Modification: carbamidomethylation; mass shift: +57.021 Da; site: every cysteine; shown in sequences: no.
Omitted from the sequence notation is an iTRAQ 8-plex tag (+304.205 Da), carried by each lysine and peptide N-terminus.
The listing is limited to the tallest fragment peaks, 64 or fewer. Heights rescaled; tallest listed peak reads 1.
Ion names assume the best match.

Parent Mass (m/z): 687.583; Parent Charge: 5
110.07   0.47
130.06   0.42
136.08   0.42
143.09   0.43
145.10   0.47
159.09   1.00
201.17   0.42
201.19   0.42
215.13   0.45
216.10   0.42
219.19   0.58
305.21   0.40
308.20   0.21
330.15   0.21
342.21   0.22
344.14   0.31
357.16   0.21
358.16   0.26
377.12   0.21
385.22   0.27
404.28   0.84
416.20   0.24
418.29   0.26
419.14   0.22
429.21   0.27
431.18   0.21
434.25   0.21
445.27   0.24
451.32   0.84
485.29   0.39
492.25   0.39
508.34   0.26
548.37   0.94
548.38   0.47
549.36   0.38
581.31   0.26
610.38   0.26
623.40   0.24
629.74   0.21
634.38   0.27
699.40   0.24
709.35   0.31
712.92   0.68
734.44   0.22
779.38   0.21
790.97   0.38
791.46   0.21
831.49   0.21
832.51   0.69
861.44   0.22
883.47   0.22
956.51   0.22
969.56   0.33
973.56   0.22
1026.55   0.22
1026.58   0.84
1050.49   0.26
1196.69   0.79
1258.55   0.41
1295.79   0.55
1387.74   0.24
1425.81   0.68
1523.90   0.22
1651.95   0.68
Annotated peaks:
451.32  y1
548.37  y2
404.28  b1
832.51  b5
969.56  b6
485.29  b6++
1026.58  b7
1196.69  b9
1523.90  b12
1651.95  b14
883.47  y12-NH3++
429.21  int(EWI)
110.07  immonium H
136.08  immonium Y
159.09  immonium W
Top hit: VISEVHGIGVEVGAVEWIISQYDTPK (0.90)
Mods: only the fixed ones | Formula: C143[13C]14H249N37[15N]2O46 | Explained intensity: 37% | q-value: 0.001 | Observed mass: 3432.879 Da

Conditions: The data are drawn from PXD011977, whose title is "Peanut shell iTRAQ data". Origin (species): Arachis hypogaea. Conditions of this sample: run type: fraction series; material: shell; extract: high-pH reversed-phase peptide fraction; itraq channels: mixed treatment conditions. Cleavage enzyme: trypsin. The experiment used TripleTOF 5600 as its mass spectrometer.